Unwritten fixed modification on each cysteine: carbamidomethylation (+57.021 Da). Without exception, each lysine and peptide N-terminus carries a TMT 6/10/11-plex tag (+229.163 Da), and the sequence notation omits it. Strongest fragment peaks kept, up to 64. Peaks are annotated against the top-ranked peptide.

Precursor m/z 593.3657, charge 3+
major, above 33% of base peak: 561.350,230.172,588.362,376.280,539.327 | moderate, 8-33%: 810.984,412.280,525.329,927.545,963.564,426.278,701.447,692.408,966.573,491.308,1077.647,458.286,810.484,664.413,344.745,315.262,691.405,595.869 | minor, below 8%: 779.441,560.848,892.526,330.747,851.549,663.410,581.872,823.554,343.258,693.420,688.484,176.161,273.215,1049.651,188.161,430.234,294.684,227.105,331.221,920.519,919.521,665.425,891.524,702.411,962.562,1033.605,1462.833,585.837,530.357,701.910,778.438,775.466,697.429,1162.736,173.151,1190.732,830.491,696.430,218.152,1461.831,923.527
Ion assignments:
- y1, 376.280
- y2, 491.308
- y3, 588.362
- y3^2, 294.684
- y4, 701.447
- y5, 830.491
- y6, 927.545
- b1, 331.221
- b2, 688.484
- b2^2, 344.745
- b3, 851.549
- b3^2, 426.278
- b5, 1077.647
- b5^2, 539.327
- b6, 1190.732
- b6^2, 595.869
- b8^2, 701.910
- a3, 823.554
- a5, 1049.651
- a6, 1162.736
- intact tag, 230.172
- b8^2 iso1, 702.411
Ranking:
1. TKYPELPDK, 0.99
PTMs: only the fixed ones
Theoretical neutral mass: 1777.0594 Da
Explained intensity: 46%
Backbone bonds with an ion: 8 of 8
Source protein: ATPase associated with various cellular activities AAA_5 (Dhaf_4082, B8FT75)
Protein's organism: Desulfitobacterium hafniense
Order taken from the database: none

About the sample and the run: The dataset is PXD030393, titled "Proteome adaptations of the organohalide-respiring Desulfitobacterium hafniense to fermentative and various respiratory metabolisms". The biological source of the sample is Desulfitobacterium hafniense DCB-2. The sample: strain: DCB-2; material: cells; extract: OFF-Gel peptide fraction; fraction: 07. Peptides were generated by digestion with trypsin. Fragmentation was carried out by HCD, with Orbitrap Fusion Lumos as the instrument.